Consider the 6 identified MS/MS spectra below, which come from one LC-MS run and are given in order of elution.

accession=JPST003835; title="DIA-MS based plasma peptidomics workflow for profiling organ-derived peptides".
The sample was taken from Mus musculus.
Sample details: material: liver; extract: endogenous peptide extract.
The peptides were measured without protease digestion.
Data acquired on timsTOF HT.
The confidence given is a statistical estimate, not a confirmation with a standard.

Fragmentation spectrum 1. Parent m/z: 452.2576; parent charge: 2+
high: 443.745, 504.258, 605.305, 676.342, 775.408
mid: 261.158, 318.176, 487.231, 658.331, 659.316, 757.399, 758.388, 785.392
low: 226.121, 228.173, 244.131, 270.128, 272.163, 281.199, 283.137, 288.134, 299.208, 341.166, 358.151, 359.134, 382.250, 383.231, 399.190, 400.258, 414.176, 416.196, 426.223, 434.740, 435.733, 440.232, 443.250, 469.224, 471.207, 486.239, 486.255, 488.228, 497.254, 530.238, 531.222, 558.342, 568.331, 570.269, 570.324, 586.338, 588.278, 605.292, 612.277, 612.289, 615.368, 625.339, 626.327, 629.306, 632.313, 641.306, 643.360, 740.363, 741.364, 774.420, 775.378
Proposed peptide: KVATWGNK
Conf.: confident
Other candidates: none
Formula: C41H66N12O11; Theoretical neutral mass: 902.4974 Da; Backbone bonds with an ion: 7 of 7; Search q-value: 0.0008
Marked peaks:
- 261.158: y2
- 318.176: y3
- 504.258: y4
- 605.305: y5
- 676.342: y6
- 775.408: y7
- 228.173: b2
- 299.208: b3
- 400.258: b4
- 586.338: b5
- 643.360: b6
- 757.399: b7
- 244.131: y2-NH3
- 487.231: y4-NH3
- 588.278: y5-NH3
- 658.331: y6-H2O
- 659.316: y6-NH3
- 758.388: y7-NH3
- 281.199: b3-H2O
- 382.250: b4-H2O
- 383.231: b4-NH3
- 568.331: b5-H2O
- 625.339: b6-H2O
- 626.327: b6-NH3
- 740.363: b7-NH3
- 558.342: a5
- 443.250: precursor-H2O++
- 443.745: precursor-NH3++
- 272.163: internal-VAT
- 288.134: internal-TW
- 358.151: internal-WGN
- 416.196: internal-ATWG

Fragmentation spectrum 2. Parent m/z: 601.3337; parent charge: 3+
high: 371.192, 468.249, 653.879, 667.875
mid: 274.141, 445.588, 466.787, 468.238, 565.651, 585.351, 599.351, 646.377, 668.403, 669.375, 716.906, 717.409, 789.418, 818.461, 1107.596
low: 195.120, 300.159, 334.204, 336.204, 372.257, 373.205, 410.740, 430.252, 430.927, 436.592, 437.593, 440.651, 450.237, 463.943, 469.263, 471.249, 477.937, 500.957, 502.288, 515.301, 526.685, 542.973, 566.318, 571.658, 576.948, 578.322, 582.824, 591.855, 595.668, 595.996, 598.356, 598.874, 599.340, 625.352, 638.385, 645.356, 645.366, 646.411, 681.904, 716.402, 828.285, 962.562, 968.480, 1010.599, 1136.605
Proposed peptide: ARPVSRPAPPPAHPPPSA
Conf.: fairly confident
Other candidates: none
Formula: C81H128N26O21; Theoretical neutral mass: 1800.9747 Da; Backbone bonds with an ion: 6 of 17; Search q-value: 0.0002
Marked peaks:
- 274.141: y3
- 371.192: y4
- 468.249: y5
- 334.204: b6++
- 515.301: b10++
- 599.351: b12++
- 667.875: b13++
- 716.402: b14++
- 450.237: y5-H2O
- 818.461: b8-NH3

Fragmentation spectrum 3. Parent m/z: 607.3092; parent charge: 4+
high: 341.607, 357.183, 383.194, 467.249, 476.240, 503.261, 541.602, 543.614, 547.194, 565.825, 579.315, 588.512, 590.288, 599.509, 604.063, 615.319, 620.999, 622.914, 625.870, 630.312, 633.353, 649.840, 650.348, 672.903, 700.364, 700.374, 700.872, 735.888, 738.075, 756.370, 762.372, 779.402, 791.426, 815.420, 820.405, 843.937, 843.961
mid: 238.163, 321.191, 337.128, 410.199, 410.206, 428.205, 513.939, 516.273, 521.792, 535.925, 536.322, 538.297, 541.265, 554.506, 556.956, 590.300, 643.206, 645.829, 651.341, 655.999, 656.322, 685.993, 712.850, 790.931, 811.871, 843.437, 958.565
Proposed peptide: AGEGLGQQGASATAAPETREHLFK
Conf.: fairly confident
Other candidates: none
Formula: C103H164N32O36; Theoretical neutral mass: 2425.1986 Da; Backbone bonds with an ion: 6 of 23; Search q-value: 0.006
Marked peaks:
- 649.840: y11++
- 700.374: y12++
- 467.249: y12+++
- 735.888: y13++
- 779.402: y14++
- 543.614: y15+++
- 843.437: y16++
- 410.206: b5-H2O
- 843.937: y16++ isotope

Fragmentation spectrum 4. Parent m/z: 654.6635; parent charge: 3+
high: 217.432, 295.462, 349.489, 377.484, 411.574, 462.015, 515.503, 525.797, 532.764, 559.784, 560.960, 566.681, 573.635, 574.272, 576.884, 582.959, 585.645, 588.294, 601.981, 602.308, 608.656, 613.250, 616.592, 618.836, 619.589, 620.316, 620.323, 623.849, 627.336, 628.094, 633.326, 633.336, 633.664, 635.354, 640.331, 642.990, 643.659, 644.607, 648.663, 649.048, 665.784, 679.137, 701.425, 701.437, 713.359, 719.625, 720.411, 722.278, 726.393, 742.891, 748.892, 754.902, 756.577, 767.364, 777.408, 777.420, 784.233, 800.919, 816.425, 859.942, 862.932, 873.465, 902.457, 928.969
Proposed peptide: GTSYKDLM(+15.99)PHDLARAALS
Conf.: fairly confident
Other candidates: none
Formula: C84H136N24O28S; Theoretical neutral mass: 1960.9677 Da; Backbone bonds with an ion: 5 of 17; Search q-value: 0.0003
Marked peaks:
- 701.425: y7
- 713.359: y13++
- 777.408: y14++
- 902.457: y16++
- 928.969: b17++
- 633.326: precursor-CH4SO+++
- 648.663: precursor-H2O+++
- 633.664: precursor-CH4SO+++ isotope

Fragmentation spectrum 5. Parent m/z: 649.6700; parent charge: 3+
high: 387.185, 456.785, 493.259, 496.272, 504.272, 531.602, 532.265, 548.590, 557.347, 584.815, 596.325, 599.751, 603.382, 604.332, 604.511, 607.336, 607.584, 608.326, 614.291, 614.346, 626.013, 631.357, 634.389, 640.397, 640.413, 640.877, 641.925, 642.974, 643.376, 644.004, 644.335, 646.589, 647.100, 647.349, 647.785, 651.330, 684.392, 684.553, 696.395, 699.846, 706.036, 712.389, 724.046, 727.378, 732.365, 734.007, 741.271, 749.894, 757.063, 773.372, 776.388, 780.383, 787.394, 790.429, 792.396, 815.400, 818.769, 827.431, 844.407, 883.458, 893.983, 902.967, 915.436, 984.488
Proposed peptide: (+42.01)-SEKSVEAAAELSAKDLKE
Conf.: fairly confident
Other candidates: none
Formula: C82H139N21O33; Theoretical neutral mass: 1945.9844 Da; Backbone bonds with an ion: 6 of 17; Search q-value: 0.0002
Marked peaks:
- 504.272: y4
- 790.429: y7
- 387.185: b3
- 773.372: b7
- 844.407: b8
- 915.436: b9
- 614.346: y5-H2O
- 614.291: b12-NH3++
- 827.431: b16-H2O++
- 644.004: precursor-NH3+++
- 644.335: precursor-NH3+++ isotope

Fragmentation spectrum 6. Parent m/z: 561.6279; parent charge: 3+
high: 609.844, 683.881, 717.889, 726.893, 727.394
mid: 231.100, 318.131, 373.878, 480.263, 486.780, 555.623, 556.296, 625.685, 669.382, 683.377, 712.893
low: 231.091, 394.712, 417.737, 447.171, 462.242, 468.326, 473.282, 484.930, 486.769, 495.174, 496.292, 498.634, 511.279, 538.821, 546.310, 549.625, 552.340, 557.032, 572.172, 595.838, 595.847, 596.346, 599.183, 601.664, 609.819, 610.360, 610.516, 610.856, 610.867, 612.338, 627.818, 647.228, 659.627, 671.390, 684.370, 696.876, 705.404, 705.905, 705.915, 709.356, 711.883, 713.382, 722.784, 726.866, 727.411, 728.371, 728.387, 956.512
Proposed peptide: RRPSTFNLFVFSPD
Conf.: fairly confident
Other candidates: none
Formula: C78H115N21O21; Theoretical neutral mass: 1681.8576 Da; Backbone bonds with an ion: 4 of 13; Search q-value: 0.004
Marked peaks:
- 231.100: y2
- 318.131: y3
- 486.769: b8++
- 609.844: b10++
- 683.377: b11++
- 726.893: b12++
- 728.387: b6-NH3
- 717.889: b12-H2O++
- 555.623: precursor-H2O+++
- 727.394: b12++ isotope